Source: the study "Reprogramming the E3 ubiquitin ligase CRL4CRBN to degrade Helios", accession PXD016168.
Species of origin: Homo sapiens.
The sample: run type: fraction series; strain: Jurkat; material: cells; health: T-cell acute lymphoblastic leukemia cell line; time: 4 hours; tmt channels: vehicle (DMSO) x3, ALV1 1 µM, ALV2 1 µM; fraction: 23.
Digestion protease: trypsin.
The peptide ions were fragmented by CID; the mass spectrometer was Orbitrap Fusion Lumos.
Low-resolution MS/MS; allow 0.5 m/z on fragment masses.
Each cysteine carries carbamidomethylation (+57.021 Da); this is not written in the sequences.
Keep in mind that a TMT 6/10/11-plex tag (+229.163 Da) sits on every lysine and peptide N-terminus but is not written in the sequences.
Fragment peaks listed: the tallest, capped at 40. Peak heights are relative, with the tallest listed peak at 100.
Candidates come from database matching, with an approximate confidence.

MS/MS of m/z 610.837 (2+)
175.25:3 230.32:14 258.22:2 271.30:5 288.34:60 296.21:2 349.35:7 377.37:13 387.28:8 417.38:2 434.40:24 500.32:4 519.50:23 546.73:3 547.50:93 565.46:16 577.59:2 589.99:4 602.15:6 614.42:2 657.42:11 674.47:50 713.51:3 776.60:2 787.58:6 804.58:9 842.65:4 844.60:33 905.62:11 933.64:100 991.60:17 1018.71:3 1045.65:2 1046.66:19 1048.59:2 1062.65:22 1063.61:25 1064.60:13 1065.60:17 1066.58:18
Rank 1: FGIPCELR, 99%
PTMs: only the fixed ones
Molecular formula: C52[13C]4H90N13[15N]O14S
Protein: Bifunctional phosphoribosylaminoimidazole carboxylase/phosphoribosylaminoimidazole succinocarboxamide synthetase (PAICS, P22234)
Protein positions: 291-298
Species: Homo sapiens
Measured neutral mass: 1219.659 Da
Termini: one end was not made by the enzyme
Order not fixed by the main ion series: none
Fragment annotation:
175.25 3 y1+
230.32 14 ?
258.22 2 ?
271.30 5 y2-NH3+
288.34 60 y2+
296.21 2 ?
349.35 7 a1+
377.37 13 b1+
387.28 8 ?
417.38 2 y3+
434.40 24 b2+
500.32 4 ?
519.50 23 a3+
546.73 3 ?
547.50 93 b3+
565.46 16 ?
577.59 2 y4+
589.99 4 ?
602.15 6 parent-H2O++
614.42 2 ?
657.42 11 y5-NH3+
674.47 50 y5+
713.51 3 ?
776.60 2 ?
787.58 6 y6+
804.58 9 b5+
842.65 4 ?
844.60 33 y7+
905.62 11 a6+
933.64 100 b6+
991.60 17 ?
1018.71 3 a7+
1045.65 2 ?
1046.66 19 b7+
1048.59 2 ?
1062.65 22 ?
1063.61 25 ?
1064.60 13 ?
1065.60 17 ?
1066.58 18 ?